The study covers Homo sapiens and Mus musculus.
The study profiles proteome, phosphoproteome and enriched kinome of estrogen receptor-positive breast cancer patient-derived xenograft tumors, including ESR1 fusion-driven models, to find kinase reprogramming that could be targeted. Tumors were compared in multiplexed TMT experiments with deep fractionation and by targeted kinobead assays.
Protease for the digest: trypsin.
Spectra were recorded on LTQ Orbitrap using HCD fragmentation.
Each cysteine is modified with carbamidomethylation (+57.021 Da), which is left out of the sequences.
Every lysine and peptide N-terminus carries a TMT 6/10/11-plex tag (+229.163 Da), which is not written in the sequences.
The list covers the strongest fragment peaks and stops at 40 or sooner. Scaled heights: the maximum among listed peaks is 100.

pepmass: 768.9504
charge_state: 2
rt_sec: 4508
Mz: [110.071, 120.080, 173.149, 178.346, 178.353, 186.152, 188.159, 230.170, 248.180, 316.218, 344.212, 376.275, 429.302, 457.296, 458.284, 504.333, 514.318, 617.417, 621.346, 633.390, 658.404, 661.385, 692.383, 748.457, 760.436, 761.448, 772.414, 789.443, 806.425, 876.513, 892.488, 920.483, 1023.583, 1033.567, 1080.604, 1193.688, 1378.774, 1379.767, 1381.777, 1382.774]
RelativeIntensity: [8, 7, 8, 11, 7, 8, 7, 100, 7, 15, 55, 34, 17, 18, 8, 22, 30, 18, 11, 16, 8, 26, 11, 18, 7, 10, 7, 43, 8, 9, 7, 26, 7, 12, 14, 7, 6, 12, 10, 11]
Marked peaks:
| m/z | ion |
|---|---|
| 120.08 | Imm-F |
| 230.17 | intact tag |
| 316.22 | a1 |
| 344.21 | b1 |
| 376.28 | y1 |
| 429.30 | a2 |
| 457.30 | b2 |
| 504.33 | y2 |
| 514.32 | b3 |
| 617.42 | y3 |
| 633.39 | a4 |
| 661.39 | b4 |
| 748.46 | y4 |
| 760.44 | parent-NH3++ |
| 761.45 | a5 |
| 772.41 | b5-NH3 |
| 789.44 | b5 |
| 876.51 | y5 |
| 892.49 | a6 |
| 920.48 | b6 |
| 1023.58 | y6 |
| 1033.57 | b7 |
| 1080.60 | y7 |
| 1193.69 | y8 |
Candidate sequences:
#1 NLGFQMLQK [99%]
Elemental formula: C64[13C]8H119N15[15N]2O17S
Calculated mass: 1535.8900 Da
Precursor mass error: -2.4 ppm
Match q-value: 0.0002
Organism: Homo sapiens
Observed mass: 1535.886 Da